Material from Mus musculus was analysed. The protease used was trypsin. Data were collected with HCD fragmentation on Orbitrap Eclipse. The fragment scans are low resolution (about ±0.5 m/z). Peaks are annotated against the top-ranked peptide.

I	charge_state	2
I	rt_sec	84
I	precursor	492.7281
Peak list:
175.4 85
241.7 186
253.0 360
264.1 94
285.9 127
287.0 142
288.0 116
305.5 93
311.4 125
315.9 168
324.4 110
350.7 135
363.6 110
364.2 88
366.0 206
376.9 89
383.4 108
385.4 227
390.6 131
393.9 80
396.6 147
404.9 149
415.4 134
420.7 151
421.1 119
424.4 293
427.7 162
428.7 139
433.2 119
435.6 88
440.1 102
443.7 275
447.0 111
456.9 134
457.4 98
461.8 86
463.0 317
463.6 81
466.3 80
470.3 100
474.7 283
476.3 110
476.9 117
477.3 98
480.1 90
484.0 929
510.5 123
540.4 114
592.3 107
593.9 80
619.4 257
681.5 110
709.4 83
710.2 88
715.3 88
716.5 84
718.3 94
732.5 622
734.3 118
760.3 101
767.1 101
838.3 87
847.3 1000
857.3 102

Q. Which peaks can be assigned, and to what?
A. 619.4 [y5]; 732.5 [y6 +L]; 847.3 [y7 +D]; 424.4 [y7(2+)]; 253.0 [b2 +HD]; 366.0 [b3 +L]; 480.1 [b4 +N]; 484.0 [parent-H2O(2+)]

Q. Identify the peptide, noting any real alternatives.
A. HDLNNSER
Conf.: very high, 99%